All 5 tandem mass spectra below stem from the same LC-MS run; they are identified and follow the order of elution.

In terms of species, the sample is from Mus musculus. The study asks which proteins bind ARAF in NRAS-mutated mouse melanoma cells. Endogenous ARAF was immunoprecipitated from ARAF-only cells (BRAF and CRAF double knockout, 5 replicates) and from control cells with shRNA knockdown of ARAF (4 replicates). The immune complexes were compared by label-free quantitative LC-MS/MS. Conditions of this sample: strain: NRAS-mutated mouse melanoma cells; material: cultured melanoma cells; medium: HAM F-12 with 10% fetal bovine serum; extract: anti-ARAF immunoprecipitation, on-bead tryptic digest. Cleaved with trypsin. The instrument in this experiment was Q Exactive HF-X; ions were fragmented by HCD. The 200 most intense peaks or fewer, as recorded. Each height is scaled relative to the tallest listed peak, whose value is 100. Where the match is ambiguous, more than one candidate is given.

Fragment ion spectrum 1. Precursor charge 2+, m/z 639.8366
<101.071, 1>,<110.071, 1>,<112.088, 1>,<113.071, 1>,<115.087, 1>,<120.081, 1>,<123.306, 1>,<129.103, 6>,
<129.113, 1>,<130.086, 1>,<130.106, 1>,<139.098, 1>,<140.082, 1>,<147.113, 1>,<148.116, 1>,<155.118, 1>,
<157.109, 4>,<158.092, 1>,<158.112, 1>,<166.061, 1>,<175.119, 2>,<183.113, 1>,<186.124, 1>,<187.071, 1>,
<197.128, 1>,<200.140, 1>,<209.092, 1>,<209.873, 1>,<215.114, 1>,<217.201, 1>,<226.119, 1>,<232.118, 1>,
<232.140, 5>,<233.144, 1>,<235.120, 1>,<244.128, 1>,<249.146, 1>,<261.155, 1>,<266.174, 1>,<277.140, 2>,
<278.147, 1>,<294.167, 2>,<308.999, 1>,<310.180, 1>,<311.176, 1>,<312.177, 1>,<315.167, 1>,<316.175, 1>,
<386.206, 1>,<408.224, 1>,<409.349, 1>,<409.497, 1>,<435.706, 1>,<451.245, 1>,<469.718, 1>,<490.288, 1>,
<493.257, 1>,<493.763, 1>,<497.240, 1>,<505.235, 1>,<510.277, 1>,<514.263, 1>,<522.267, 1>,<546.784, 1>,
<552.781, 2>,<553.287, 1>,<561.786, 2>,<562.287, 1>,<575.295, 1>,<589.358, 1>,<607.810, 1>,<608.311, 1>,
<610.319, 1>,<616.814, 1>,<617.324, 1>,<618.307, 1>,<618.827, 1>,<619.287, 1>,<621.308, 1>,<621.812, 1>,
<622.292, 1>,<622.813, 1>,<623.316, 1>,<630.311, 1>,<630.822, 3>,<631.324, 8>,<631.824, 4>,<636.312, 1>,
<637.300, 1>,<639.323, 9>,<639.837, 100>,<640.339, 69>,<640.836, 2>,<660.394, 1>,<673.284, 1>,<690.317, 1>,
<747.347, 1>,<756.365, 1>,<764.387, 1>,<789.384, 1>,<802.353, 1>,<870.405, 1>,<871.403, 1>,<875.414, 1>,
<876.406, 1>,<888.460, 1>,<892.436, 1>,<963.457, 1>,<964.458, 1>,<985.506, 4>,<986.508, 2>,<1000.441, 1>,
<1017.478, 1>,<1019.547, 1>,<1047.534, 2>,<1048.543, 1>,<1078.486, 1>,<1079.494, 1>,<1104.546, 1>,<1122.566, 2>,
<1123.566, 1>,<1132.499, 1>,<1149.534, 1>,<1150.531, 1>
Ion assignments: 639.84 -> precursor^2+, 640.34 -> precursor^2+ isotope, 631.32 -> precursor-NH3^2+, 232.14 -> y2, 985.51 -> y11, 631.82 -> precursor-NH3^2+ isotope, 157.11 -> y1-H2O, 1122.57 -> y12, 294.17 -> b2, 552.78 -> b12^2+, 986.51 -> y11 isotope, 640.84 -> precursor^2+ 2nd isotope, 1047.53 -> b11, 561.79 -> y12^2+, 277.14 -> b2-NH3, 175.12 -> y1, 1123.57 -> y12 isotope, 235.12 -> int(HP), 112.09 -> Imm-R-NH3, 562.29 -> y12^2+ isotope, 1048.54 -> b11 isotope, 553.29 -> b12^2+ isotope, 493.26 -> y11^2+, 789.38 -> y9, 690.32 -> y8, 110.07 -> Imm-H, 215.11 -> y2-NH3, 589.36 -> b5, 158.09 -> y1-NH3, 660.39 -> b6, 187.07 -> int(GE), 490.29 -> b4, 1104.55 -> b12, 266.17 -> a2, 673.28 -> y8-NH3, 129.11 -> a1, 233.14 -> y2 isotope, 888.46 -> y10, 158.11 -> y1-H2O isotope, 493.76 -> y11^2+ isotope, 505.24 -> y5, 197.13 -> int(PV)
First choice: RHPVVAGGSGEGR
Probability correct: 99%
Molecular formula: C52H87N21O17 | Monoisotopic mass: 1277.6589 Da | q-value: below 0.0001 | Species: Mus musculus | Stretches of unproven order: S9-E11

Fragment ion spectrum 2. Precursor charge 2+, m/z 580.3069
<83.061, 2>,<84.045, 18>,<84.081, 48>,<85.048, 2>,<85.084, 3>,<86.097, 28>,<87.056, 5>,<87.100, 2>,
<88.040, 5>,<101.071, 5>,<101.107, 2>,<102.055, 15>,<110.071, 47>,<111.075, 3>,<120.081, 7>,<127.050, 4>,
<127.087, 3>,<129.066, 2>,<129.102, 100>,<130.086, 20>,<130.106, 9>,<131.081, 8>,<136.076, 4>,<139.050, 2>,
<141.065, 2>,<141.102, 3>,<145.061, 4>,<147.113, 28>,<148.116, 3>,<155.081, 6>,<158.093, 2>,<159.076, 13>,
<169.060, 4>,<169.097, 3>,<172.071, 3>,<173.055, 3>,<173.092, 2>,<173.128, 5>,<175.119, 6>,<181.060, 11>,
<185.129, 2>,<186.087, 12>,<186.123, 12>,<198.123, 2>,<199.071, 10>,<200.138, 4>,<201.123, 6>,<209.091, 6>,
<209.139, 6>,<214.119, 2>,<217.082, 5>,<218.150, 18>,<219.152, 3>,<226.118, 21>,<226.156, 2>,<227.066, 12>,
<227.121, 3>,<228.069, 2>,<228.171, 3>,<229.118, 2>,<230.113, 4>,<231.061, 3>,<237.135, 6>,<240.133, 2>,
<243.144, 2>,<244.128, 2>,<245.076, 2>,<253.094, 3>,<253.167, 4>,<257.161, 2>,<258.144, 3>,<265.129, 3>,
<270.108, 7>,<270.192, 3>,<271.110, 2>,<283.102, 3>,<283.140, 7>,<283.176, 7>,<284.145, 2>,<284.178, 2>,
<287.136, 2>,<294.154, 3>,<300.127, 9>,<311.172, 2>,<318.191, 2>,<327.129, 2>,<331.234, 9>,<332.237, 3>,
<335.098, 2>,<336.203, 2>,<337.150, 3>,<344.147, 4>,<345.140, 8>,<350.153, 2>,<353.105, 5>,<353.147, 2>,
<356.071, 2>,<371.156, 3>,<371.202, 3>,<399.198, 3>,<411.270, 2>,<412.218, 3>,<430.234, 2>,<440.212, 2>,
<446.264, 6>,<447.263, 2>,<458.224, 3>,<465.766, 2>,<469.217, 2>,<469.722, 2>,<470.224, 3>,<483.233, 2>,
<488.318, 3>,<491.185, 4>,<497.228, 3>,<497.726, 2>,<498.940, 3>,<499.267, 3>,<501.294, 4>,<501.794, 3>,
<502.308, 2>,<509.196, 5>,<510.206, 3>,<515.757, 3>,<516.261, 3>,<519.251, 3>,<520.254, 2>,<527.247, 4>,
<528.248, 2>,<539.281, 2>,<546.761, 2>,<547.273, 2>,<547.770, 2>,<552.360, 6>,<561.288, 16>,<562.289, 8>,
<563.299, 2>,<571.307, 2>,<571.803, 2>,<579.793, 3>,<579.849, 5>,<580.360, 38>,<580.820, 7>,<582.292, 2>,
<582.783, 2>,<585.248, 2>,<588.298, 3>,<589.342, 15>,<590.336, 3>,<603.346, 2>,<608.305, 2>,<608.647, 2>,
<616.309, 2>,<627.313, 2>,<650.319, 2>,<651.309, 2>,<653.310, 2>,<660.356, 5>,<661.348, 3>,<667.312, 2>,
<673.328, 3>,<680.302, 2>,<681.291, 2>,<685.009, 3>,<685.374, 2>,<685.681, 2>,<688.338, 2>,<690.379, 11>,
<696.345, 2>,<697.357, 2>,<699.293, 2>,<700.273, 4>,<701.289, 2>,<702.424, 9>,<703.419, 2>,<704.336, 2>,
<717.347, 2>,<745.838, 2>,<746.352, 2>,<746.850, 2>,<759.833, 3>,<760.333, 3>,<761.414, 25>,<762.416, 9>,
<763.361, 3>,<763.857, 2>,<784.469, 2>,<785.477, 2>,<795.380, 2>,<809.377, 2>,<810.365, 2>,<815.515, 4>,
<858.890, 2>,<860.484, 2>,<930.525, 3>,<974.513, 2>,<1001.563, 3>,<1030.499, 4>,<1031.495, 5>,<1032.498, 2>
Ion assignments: 86.10 -> Imm-L/I, 761.41 -> y7, 186.09 -> b2, 690.38 -> y6, 300.13 -> b3, 762.42 -> y7 isotope, 175.12 -> y1, 87.06 -> Imm-N, 88.04 -> Imm-D, 169.06 -> b2-NH3, 488.32 -> y4, 371.20 -> a4, 283.10 -> b3-NH3, 399.20 -> b4, 603.35 -> y5, 87.10 -> Imm-L/I isotope, 860.48 -> y8, 257.16 -> y2-NH3, 158.09 -> a2, 571.80 -> precursor-H2O^2+ isotope, 571.31 -> precursor-H2O^2+
First choice: ANNVASDTLVR
Probability correct: 90%
Molecular formula: C47H82N16O18 | Monoisotopic mass: 1158.5993 Da | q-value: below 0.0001 | Species: Mus musculus | Stretches of unproven order: A1-N2, T8-V10
Probably co-isolated: SAADLISQARK (2+), giving 147.11 -> y1, 159.08 -> b2, 230.11 -> b3, 345.14 -> b4, 458.22 -> b5, 502.31 -> y4, 589.34 -> y5, 702.42 -> y6

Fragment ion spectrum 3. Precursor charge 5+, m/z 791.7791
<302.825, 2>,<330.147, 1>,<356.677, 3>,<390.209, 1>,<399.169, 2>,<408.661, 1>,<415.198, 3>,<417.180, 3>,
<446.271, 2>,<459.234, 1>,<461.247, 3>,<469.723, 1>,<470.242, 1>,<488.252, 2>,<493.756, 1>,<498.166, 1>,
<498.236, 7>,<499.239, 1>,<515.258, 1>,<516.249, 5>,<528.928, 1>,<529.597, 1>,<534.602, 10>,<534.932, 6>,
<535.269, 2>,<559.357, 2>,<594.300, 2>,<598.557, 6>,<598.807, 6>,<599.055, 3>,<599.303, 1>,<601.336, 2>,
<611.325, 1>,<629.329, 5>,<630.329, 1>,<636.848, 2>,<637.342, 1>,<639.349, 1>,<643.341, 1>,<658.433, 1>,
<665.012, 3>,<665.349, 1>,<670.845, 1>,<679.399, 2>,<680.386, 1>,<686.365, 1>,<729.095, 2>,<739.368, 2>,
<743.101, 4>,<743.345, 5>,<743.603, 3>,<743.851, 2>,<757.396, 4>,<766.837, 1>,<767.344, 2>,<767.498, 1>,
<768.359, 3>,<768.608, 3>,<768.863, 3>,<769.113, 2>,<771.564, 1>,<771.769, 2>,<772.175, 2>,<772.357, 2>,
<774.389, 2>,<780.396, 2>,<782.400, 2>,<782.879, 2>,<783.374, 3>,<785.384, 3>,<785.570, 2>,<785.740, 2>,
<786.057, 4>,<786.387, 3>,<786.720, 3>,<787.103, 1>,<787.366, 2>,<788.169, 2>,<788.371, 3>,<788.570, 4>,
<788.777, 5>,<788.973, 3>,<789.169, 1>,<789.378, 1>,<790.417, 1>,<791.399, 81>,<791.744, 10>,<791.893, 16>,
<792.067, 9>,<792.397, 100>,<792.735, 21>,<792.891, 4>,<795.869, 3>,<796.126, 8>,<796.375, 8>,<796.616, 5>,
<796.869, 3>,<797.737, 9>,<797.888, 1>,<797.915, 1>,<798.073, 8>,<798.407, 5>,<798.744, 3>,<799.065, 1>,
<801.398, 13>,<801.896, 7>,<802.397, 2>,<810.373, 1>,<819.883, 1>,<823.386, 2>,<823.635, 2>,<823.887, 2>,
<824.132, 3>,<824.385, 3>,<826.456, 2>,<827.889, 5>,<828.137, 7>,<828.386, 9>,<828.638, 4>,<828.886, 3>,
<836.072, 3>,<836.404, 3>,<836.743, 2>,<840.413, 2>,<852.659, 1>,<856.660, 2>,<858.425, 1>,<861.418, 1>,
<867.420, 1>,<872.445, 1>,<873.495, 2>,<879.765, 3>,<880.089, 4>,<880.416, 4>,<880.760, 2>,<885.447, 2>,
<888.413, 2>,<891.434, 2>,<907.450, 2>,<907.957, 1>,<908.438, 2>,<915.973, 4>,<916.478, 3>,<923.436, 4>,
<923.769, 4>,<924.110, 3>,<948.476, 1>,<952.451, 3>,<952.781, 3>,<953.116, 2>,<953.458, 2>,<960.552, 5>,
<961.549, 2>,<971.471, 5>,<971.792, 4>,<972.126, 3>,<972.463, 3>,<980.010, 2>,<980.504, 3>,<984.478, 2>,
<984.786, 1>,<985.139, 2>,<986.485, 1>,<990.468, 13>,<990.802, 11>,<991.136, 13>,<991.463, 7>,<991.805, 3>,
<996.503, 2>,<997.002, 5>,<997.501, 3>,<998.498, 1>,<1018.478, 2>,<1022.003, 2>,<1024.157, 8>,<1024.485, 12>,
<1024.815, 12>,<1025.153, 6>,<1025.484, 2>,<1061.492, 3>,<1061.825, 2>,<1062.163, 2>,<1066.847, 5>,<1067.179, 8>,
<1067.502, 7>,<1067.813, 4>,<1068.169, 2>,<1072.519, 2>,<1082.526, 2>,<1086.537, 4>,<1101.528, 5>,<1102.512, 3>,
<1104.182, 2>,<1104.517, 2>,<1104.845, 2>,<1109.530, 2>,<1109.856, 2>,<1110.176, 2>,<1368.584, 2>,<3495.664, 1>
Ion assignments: 801.40 -> y14^2+, 991.14 -> y28^3+ 2nd isotope, 990.47 -> y28^3+, 1024.82 -> y29^3+ 2nd isotope, 1024.49 -> y29^3+ isotope, 990.80 -> y28^3+ isotope, 534.60 -> y14^3+, 797.74 -> y22^3+, 798.07 -> y22^3+ isotope, 1067.18 -> y30^3+ isotope, 1024.16 -> y29^3+, 801.90 -> y14^2+ isotope, 991.46 -> y28^3+ 3rd isotope, 498.24 -> b5-H2O, 1025.15 -> y29^3+ 3rd isotope, 534.93 -> y14^3+ isotope, 788.78 -> precursor-NH3^5+ 2nd isotope, 971.47 -> y27^3+, 798.41 -> y22^3+ 2nd isotope, 1066.85 -> y30^3+, 629.33 -> b6, 516.25 -> b5, 923.44 -> y25^3+, 788.57 -> precursor-NH3^5+ isotope, 923.77 -> y25^3+ isotope, 757.40 -> b7, 461.25 -> y4, 417.18 -> b4, 798.74 -> y22^3+ 3rd isotope, 788.37 -> precursor-NH3^5+, 952.78 -> y26^3+ isotope, 415.20 -> int(PMSV), 836.07 -> y23^3+, 879.77 -> y24^3+, 952.45 -> y26^3+, 836.40 -> y23^3+ isotope, 788.97 -> precursor-NH3^5+ 3rd isotope, 356.68 -> y6^2+, 924.11 -> y25^3+ 2nd isotope, 802.40 -> y14^2+ 2nd isotope, 953.46 -> y26^3+ 3rd isotope, 535.27 -> y14^3+ 2nd isotope, 788.17 -> precursor-H2O^5+, 399.17 -> b4-H2O, 907.45 -> y16^2+, 885.45 -> b8, 953.12 -> y26^3+ 2nd isotope, 823.39 -> y7-H2O, 1082.53 -> b11-H2O, 601.34 -> a6, 1109.53 -> y31^3+, 739.37 -> b7-H2O, 1109.86 -> y31^3+ isotope, 488.25 -> a5, 836.74 -> y23^3+ 2nd isotope, 630.33 -> b6 isotope, 330.15 -> b3, 986.49 -> b9, 499.24 -> b5-H2O isotope, 907.96 -> y16^2+ isotope, 611.33 -> b6-H2O, 469.72 -> y8^2+, 390.21 -> y3
First choice: TPMSVLQQTGGSMMDGPGPRIPDHPRSSVPENHAQSR
Probability correct: 90%
Molecular formula: C163H264N54O55S3 | Monoisotopic mass: 3953.8683 Da | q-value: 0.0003 | Species: Mus musculus | Stretches of unproven order: T1-M3, G16-I21, P22-D23, H24-V29, P30-E31, N32-H33, Q35-R37

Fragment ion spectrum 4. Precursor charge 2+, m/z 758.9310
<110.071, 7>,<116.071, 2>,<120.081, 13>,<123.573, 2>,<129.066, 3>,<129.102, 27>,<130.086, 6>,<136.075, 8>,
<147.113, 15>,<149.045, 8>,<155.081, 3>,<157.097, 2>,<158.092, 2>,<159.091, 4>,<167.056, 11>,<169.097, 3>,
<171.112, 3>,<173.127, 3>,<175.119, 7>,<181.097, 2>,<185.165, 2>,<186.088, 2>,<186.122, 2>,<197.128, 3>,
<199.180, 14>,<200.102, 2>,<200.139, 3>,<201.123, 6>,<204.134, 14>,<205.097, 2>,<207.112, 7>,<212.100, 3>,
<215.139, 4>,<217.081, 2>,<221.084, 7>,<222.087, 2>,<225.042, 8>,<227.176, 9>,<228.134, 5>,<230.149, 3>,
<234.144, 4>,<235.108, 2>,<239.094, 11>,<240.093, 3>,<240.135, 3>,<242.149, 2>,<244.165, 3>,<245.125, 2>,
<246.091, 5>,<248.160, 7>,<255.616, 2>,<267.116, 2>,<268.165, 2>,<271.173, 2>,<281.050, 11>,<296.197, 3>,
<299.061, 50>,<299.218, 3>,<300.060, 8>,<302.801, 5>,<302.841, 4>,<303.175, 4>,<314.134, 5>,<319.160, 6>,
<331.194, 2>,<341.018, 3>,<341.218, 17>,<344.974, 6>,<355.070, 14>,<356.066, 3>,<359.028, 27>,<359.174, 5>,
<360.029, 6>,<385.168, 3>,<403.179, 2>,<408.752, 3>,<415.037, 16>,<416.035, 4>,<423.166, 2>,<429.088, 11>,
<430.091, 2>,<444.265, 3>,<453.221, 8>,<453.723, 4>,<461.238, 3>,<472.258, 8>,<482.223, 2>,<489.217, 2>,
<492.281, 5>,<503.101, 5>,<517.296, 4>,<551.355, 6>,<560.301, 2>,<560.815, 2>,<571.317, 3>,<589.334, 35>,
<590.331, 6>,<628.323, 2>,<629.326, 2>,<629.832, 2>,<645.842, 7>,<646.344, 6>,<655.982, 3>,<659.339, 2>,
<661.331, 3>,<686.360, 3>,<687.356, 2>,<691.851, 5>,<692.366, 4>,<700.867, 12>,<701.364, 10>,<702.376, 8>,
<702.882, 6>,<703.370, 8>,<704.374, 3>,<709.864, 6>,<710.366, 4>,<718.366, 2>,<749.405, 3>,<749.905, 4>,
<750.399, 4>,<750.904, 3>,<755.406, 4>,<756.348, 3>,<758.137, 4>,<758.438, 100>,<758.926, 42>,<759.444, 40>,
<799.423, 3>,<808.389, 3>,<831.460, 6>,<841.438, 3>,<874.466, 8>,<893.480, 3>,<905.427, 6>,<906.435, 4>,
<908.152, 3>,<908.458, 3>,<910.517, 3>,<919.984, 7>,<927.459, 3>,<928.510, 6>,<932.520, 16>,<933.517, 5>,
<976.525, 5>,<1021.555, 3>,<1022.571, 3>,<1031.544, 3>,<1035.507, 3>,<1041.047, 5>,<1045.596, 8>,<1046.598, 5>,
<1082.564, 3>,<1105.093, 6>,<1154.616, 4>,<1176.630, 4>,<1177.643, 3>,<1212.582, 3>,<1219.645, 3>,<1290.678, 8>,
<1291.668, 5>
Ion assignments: 758.93 -> precursor^2+, 589.33 -> y5, 129.10 -> y1-H2O, 341.22 -> b3, 932.52 -> y8, 147.11 -> y1, 199.18 -> a2, 120.08 -> Imm-F, 227.18 -> b2, 1290.68 -> y11, 703.37 -> y6, 472.26 -> b4, 1045.60 -> y9, 645.84 -> y11^2+, 248.16 -> y2, 130.09 -> y1-NH3, 831.46 -> y7, 646.34 -> y11^2+ isotope, 1046.60 -> y9 isotope, 933.52 -> y8 isotope, 359.17 -> int(LNM), 492.28 -> y4, 1176.63 -> y10, 571.32 -> y5-H2O, 686.36 -> y6-NH3, 444.27 -> a4, 230.15 -> y2-H2O, 1177.64 -> y10 isotope, 704.37 -> y6 isotope, 910.52 -> b8-H2O
First choice: ILNMLTKNPPFTK
Probability correct: 99%
Molecular formula: C70H117N17O18S | Monoisotopic mass: 1515.8483 Da | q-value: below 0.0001 | Species: Mus musculus | Stretches of unproven order: P10-F11

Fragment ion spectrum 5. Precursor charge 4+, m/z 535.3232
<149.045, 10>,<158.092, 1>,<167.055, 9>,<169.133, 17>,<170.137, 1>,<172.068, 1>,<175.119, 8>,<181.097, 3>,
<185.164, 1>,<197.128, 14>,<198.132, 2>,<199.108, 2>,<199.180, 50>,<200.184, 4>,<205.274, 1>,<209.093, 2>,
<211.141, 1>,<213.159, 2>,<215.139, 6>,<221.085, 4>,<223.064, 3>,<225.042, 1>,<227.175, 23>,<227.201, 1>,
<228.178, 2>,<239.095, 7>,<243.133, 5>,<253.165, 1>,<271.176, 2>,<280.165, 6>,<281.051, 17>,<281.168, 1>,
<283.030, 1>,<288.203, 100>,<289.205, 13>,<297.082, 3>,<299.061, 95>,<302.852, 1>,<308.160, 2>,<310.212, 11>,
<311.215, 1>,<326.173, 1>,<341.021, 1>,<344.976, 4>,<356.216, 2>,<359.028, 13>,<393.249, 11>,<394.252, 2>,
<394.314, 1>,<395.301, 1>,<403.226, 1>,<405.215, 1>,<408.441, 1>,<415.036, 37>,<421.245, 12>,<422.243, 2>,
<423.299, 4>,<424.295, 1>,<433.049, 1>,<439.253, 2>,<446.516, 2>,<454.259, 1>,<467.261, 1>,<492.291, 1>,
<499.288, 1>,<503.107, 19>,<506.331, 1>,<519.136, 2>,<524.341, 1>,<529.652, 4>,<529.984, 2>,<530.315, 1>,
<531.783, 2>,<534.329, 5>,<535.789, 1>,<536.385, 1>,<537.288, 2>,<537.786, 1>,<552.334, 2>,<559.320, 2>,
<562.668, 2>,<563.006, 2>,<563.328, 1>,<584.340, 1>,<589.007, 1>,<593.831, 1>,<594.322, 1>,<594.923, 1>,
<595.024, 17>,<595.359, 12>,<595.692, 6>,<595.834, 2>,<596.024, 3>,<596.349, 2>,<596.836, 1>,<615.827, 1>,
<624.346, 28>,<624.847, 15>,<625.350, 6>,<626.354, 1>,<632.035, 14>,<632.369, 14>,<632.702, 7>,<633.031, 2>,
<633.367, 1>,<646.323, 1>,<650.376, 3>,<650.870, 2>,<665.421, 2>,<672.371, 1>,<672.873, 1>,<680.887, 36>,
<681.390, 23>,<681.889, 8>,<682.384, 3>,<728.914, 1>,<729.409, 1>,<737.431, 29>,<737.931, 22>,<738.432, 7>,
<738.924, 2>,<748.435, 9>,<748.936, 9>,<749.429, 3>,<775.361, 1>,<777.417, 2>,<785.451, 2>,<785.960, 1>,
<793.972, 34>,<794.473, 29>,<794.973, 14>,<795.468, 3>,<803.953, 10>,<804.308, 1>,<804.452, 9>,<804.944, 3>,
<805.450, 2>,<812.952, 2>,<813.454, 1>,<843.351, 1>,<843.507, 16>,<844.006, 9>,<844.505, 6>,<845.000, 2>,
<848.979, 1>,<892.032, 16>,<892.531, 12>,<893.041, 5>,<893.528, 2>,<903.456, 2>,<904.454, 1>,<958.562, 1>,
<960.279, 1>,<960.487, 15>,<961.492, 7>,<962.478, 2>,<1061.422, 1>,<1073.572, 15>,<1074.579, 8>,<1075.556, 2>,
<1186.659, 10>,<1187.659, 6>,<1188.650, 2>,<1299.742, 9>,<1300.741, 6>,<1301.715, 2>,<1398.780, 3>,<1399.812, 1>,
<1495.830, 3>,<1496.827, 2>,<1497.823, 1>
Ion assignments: 288.20 -> y2, 199.18 -> a2, 680.89 -> y12^2+, 793.97 -> y14^2+, 794.47 -> y14^2+ isotope, 737.43 -> y13^2+, 624.35 -> y11^2+, 681.39 -> y12^2+ isotope, 227.18 -> b2, 737.93 -> y13^2+ isotope, 595.02 -> y16^3+, 169.13 -> int(PV-CO), 892.03 -> y16^2+, 843.51 -> y15^2+, 624.85 -> y11^2+ isotope, 197.13 -> int(PV), 794.97 -> y14^2+ 2nd isotope, 289.21 -> y2 isotope, 595.36 -> y16^3+ isotope, 892.53 -> y16^2+ isotope, 310.21 -> int(PVL), 844.01 -> y15^2+ isotope, 681.89 -> y12^2+ 2nd isotope, 175.12 -> y1, 738.43 -> y13^2+ 2nd isotope, 625.35 -> y11^2+ 2nd isotope, 215.14 -> int(LE-CO), 280.17 -> y5^2+, 595.69 -> y16^3+ 2nd isotope, 844.51 -> y15^2+ 2nd isotope, 893.04 -> y16^2+ 2nd isotope, 243.13 -> int(LE), 529.65 -> y14^3+, 200.18 -> a2 isotope, 423.30 -> int(PVLL), 682.38 -> y12^2+ 3rd isotope, 596.02 -> y16^3+ 3rd isotope, 552.33 -> b5, 439.25 -> int(LEPV), 595.83 -> y10^2+, 271.18 -> y2-NH3, 531.78 -> y9^2+, 228.18 -> b2 isotope, 563.01 -> y15^3+ isotope, 356.22 -> b3, 785.45 -> y14-NH3^2+, 845.00 -> y15^2+ 3rd isotope, 529.98 -> y14^3+ isotope, 198.13 -> int(PV) isotope, 213.16 -> int(VL), 308.16 -> int(EPV-H2O), 562.67 -> y15^3+, 559.32 -> y5, 777.42 -> y7, 665.42 -> b6, 672.37 -> y12-NH3^2+, 729.41 -> y13-NH3^2+ isotope, 185.16 -> int(VL-CO), 311.22 -> int(PVL) isotope, 326.17 -> int(EPV), 403.23 -> y3, 467.26 -> y8^2+, 728.91 -> y13-NH3^2+, 524.34 -> a5, 672.87 -> y12-NH3^2+ isotope, 530.32 -> y14^3+ 2nd isotope, 615.83 -> y11-NH3^2+, 158.09 -> y1-NH3, 170.14 -> int(PV-CO) isotope, 454.26 -> y12^3+
First choice: LLEPVLLLGKERFAGVDIR
Probability correct: 99%
Molecular formula: C99H168N26O26 | Monoisotopic mass: 2137.2623 Da | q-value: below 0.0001 | Species: Mus musculus | Stretches of unproven order: F13-A14, G15-V16